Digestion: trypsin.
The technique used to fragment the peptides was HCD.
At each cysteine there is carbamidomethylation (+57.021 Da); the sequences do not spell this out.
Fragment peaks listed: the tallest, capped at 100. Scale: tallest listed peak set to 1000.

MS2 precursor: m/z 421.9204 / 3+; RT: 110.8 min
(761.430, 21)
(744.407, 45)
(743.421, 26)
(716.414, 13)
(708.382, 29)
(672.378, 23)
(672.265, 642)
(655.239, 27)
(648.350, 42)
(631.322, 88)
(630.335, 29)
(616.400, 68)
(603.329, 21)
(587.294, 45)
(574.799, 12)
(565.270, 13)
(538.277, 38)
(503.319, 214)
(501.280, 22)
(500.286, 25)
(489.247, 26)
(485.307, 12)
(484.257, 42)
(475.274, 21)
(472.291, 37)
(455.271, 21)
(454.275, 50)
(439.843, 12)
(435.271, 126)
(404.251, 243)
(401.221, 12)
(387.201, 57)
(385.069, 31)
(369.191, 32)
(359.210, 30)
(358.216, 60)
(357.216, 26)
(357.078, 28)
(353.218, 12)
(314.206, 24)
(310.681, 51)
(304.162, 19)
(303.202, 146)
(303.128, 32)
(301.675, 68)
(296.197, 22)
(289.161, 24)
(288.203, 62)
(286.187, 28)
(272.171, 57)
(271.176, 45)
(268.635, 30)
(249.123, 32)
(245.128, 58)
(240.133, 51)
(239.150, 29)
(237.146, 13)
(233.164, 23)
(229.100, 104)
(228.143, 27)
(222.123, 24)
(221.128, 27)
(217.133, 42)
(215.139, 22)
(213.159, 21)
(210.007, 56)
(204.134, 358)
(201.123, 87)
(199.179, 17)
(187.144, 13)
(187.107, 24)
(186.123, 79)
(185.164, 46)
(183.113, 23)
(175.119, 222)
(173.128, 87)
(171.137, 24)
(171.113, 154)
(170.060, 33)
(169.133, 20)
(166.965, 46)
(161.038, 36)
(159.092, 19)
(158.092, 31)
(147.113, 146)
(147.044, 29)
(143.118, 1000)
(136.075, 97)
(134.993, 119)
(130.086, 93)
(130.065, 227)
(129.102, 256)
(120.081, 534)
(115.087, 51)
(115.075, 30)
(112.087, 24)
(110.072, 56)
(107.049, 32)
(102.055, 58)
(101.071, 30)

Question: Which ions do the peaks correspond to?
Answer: 147.113 [y1], 204.134 [y2], 303.202 [y3], 404.251 [y4], 503.319 [y5], 616.400 [y6], 501.280 [b4], 648.350 [b5], 761.430 [b6], 129.102 [y1-H2O], 130.086 [y1-NH3], 186.123 [y2-H2O], 187.107 [y2-NH3], 485.307 [y5-H2O], 239.150 [b2-H2O], 240.133 [b2-NH3], 120.081 [b2-H2O 2+], 387.201 [b3-NH3], 484.257 [b4-NH3], 630.335 [b5-H2O], 631.322 [b5-NH3], 743.421 [b6-H2O], 744.407 [b6-NH3], 101.071 [a1], 296.197 [LVT-H2O internal], 314.206 [LVT internal]

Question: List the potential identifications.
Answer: QKFPFLVTVGK - 0.99

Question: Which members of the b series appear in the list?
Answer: b4, b5 and b6.

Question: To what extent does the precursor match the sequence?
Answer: From the calculated m/z, 421.9202, an error of +0.5 ppm follows.

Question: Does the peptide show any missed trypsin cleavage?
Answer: Yes: after K2 (1 in all).